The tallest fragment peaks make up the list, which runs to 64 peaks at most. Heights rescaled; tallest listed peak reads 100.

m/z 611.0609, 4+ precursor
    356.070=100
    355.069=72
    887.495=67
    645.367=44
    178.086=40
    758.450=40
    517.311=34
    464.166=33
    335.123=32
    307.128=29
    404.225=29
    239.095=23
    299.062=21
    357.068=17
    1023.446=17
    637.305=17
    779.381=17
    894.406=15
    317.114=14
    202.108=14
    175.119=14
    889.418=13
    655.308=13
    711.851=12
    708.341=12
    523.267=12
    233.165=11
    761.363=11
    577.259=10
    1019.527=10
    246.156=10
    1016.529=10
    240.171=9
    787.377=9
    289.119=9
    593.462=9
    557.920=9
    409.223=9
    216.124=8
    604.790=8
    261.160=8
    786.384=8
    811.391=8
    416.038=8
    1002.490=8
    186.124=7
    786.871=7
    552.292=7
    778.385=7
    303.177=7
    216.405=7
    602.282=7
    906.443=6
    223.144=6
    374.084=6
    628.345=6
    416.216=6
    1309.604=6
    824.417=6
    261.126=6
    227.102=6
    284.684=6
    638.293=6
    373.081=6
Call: (+26)-QLFHPEQLITGKEDAANNYAR (prob. 0.75); alternatively another sequence or form (prob. 0.25)
Measured neutral mass: 2440.214 Da
What each peak is:
175.119,y1+
240.171,a2+
246.156,y2+
409.223,y3+
416.216,int. TGKE
523.267,y4+
552.292,b4+
604.790,y11++
637.305,y5+
655.308,y12++
708.341,y6+
711.851,y13++
761.363,b6-NH3+
778.385,b6+
779.381,y7+
889.418,b7-NH3+
894.406,y8+
906.443,b7+
1002.490,b8-NH3+
1019.527,b8+
1023.446,y9+
1309.604,y12+

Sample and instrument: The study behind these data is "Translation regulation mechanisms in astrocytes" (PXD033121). The sample under study is from Mus musculus. Astrocyte polyribosome-associated proteins were identified by translating ribosome affinity purification (anti-GFP pull-down) from brains of BacTRAP mice expressing eGFP-tagged ribosomal protein L10a in astrocytes (Aldh1l1 promoter). Wild-type mouse brains processed the same way serve as negative controls; five biological replicates per genotype. Digested with trypsin. Acquisition: HCD on Q Exactive HF.